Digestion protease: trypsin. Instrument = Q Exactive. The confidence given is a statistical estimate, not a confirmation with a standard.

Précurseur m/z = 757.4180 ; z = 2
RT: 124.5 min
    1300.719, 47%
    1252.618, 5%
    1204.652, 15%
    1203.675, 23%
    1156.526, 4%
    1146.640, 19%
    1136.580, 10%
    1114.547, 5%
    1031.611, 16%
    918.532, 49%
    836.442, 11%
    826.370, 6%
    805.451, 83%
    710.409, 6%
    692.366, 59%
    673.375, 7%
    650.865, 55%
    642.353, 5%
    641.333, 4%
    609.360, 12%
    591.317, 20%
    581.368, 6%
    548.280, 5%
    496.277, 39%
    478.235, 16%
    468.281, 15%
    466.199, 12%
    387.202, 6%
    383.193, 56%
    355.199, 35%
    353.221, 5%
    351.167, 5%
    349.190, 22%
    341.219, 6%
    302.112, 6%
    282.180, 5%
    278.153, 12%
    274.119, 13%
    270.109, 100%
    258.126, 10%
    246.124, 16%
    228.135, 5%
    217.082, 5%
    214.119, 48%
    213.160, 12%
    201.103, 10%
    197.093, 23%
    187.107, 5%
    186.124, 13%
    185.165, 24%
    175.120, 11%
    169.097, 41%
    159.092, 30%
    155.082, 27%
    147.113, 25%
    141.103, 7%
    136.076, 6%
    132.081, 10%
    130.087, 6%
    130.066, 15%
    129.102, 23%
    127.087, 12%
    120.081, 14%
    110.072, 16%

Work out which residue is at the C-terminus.
K, that is, lysine.

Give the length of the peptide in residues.
Peptide length = 14 residues.

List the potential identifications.
* VNPGDLLLTIEAMK, probability 0.99

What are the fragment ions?
127.087: internal PG-CO
129.102: y1-H2O
130.087: y1-NH3
147.113: y1
155.082: internal PG
186.124: a2
197.093: b2-NH3
214.119: b2
270.109: internal PGD
278.153: y2
349.190: y3
351.167: b4-NH3
383.193: internal PGDL
466.199: b5-NH3
478.235: y4
496.277: internal PGDLL
591.317: y5
609.360: internal PGDLLL
642.353: y12-NH3(2+)
650.865: y12(2+)
692.366: y6
805.451: y7
918.532: y8
1031.611: y9
1146.640: y10
1203.675: y11
1300.719: y12